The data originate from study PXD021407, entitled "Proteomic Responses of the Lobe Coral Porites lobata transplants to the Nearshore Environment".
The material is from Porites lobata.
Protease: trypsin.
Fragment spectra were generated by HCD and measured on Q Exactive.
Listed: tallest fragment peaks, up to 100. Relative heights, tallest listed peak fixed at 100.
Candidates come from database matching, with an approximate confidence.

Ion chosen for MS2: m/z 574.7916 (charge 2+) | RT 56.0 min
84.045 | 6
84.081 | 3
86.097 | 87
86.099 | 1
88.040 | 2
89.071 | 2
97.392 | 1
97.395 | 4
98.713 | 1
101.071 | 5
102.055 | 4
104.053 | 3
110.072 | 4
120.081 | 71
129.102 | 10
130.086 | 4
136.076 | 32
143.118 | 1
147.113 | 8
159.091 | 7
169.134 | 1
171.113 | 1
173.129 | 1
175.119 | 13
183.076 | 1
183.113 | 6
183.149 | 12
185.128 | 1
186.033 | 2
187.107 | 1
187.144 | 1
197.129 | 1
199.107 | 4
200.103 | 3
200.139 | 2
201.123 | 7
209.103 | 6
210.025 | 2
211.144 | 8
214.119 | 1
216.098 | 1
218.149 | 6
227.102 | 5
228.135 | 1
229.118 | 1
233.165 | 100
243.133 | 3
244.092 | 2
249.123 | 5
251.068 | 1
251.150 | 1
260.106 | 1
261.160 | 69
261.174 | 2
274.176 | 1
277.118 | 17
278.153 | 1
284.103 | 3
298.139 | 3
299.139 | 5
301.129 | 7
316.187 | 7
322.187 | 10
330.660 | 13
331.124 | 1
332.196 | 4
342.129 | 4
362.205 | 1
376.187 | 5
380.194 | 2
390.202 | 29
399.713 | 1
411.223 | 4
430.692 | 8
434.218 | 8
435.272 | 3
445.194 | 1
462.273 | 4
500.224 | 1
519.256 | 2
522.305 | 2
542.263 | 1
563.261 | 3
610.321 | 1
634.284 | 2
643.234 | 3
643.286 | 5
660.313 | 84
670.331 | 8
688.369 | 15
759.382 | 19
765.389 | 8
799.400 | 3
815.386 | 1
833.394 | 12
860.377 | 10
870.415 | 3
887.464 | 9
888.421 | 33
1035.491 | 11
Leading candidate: IFEVPEMQR
Match probability: 0.99
Mods: none | Chemical formula: C51H81N13O15S | Monoisotopic mass: 1147.5696 Da | Precursor mass error: -0.8 ppm | Backbone bonds with an ion: 7 of 8 | Protein match: BRICHOS domain-containing protein (PLOB_00011613, A0ABN8QWW6) | Species: Porites lobata | Precursor neutral mass: 1147.569 Da
Interpreted peaks: [(84.045, "E-H2O immonium"), (86.097, "L/I immonium"), (101.071, "Q immonium"), (102.055, "E immonium"), (104.053, "M immonium"), (120.081, "F immonium"), (169.134, "int(VP-CO)"), (175.119, "y1+"), (197.129, "int(VP)"), (199.107, "int(PE-CO)"), (201.123, "int(EV-CO)"), (227.102, "int(PE)"), (229.118, "int(EV)"), (233.165, "a2+"), (249.123, "int(FE-CO)"), (260.106, "int(MQ)"), (261.160, "b2+"), (277.118, "int(FE)"), (330.660, "y5++"), (362.205, "a3+"), (376.187, "int(FEV)"), (380.194, "y6++"), (390.202, "b3+"), (434.218, "y3+"), (563.261, "y4+"), (643.286, "y5-NH3+"), (660.313, "y5+"), (759.382, "y6+"), (870.415, "y7-H2O+"), (888.421, "y7+"), (1035.491, "y8+")]